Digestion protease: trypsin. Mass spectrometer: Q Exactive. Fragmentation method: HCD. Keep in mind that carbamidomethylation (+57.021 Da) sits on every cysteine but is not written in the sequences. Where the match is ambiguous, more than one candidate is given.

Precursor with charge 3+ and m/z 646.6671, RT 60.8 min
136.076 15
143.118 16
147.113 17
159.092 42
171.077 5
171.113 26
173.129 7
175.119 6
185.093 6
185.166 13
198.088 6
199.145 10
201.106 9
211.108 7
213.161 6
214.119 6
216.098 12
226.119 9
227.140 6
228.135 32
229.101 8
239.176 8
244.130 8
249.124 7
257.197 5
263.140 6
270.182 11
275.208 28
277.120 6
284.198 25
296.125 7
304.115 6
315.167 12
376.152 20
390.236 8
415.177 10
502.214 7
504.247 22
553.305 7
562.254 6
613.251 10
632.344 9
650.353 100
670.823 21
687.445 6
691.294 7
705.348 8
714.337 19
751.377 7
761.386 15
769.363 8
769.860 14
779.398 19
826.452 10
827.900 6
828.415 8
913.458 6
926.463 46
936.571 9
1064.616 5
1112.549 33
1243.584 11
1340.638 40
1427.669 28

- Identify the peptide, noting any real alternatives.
  IGIVQSPMWFEPYDKK [confident]

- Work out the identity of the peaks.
  147.11 = y1, 275.21 = y2, 390.24 = y3, 553.31 = y4, 650.35 = y5, 779.40 = y6, 926.46 = y7, 1112.55 = y8, 1243.58 = y9, 1340.64 = y10, 670.82 = y10^2+, 1427.67 = y11, 714.34 = y11^2+, 827.90 = y13^2+, 171.11 = b2, 284.20 = b3, 826.45 = b8, 257.20 = y2-H2O, 632.34 = y5-H2O, 761.39 = y6-H2O, 769.36 = y12-H2O^2+, 769.86 = y12-NH3^2+, 143.12 = a2, 185.09 = int SP, 185.17 = int IV-CO, 198.09 = int QS-H2O, 201.11 = int PM-CO, 213.16 = int IV, 216.10 = int QS, 228.14 = int VQ, 229.10 = int PM, 244.13 = int DK, 249.12 = int FE-CO, 270.18 = int GIV, 277.12 = int FE, 315.17 = int VQS, 376.15 = int PYD, 502.21 = int SPMW, 504.25 = int PYDK, 562.25 = int PMWF, 691.29 = int PMWFE, 136.08 = immonium Y, 159.09 = immonium W

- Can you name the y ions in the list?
  y1, y2, y3, y4, y5, y6, y7, y8, y9, y10, y11 and y13.